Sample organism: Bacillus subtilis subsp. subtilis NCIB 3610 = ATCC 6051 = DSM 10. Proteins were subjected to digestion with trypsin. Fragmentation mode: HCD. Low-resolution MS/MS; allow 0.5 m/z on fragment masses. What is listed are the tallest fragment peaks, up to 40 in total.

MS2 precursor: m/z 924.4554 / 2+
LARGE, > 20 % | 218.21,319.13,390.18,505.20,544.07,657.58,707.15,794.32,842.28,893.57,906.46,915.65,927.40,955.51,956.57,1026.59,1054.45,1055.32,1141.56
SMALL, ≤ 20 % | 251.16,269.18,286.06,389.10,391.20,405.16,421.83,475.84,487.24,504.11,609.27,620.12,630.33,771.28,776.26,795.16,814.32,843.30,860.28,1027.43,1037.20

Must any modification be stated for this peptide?
None.

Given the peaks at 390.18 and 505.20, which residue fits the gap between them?
Subtraction gives 115.02, which matches the residue mass of aspartate (D) (115.03).

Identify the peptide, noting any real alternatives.
EREELNAIVSSDDATAK (99%)

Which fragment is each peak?
218.21 y2; 269.18 b2-NH3; 286.06 b2; 319.13 y3; 390.18 y4; 391.20 y4 iso1; 487.24 y5-H2O; 505.20 y5; 544.07 b4; 620.12 y6; 707.15 y7; 771.28 b6; 776.26 y8-H2O; 794.32 y8; 795.16 y8 iso1; 814.32 a7; 842.28 b7; 843.30 b7 iso1; 893.57 y9; 915.65 prec-H2O++; 927.40 a8; 955.51 b8; 956.57 b8 iso1; 1054.45 b9; 1055.32 b9 iso1; 1141.56 b10

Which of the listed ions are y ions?
y2, y3, y4, y5, y6, y7, y8 and y9.

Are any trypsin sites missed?
Count: 1. Location: after R2.